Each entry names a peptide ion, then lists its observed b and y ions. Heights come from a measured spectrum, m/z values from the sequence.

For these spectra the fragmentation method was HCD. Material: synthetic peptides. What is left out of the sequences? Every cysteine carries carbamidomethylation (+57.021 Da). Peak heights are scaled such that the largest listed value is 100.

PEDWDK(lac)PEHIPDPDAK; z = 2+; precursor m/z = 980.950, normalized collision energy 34
147.113 75 y1
218.150 75 y2
227.103 33 b2
333.177 32 y3
342.130 31 b3
430.230 100 y4
642.309 45 y6
1118.548 35 y10
1206.506 37 b9

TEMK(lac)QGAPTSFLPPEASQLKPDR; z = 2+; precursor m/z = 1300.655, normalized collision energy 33
175.119 19 y1
231.098 10 b2
362.138 4 b3
387.199 21 y3
515.294 7 y4
562.254 9 b4
690.313 4 b5
747.334 5 b6
818.371 7 b7
843.468 5 y7
914.505 8 y8
1140.601 8 y10
1237.654 100 y11
1350.738 11 y12
1584.838 7 y14
1782.938 31 y16
1910.997 7 y18

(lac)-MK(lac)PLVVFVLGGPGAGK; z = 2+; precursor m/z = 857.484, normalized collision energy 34
147.113 3 y1
204.069 16 b1
204.134 23 y2
275.171 11 y3
332.193 5 y4
404.185 86 b2
429.246 65 y5
486.267 54 y6
501.238 17 b3
543.289 100 y7
614.322 13 b4
656.373 68 y8
713.390 13 b5
755.441 29 y9
812.459 8 b6
902.509 60 y10
1001.578 60 y11
1100.646 26 y12
1213.730 7 y13
1310.783 68 y14

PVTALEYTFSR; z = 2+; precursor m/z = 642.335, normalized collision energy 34
175.119 68 y1
197.128 40 b2
262.151 4 y2
298.176 16 b3
369.213 12 b4
409.219 3 y3
510.267 8 y4
611.340 11 b6
673.330 26 y5
802.373 34 y6
915.457 34 y7
986.494 30 y8
1087.542 100 y9
1186.610 18 y10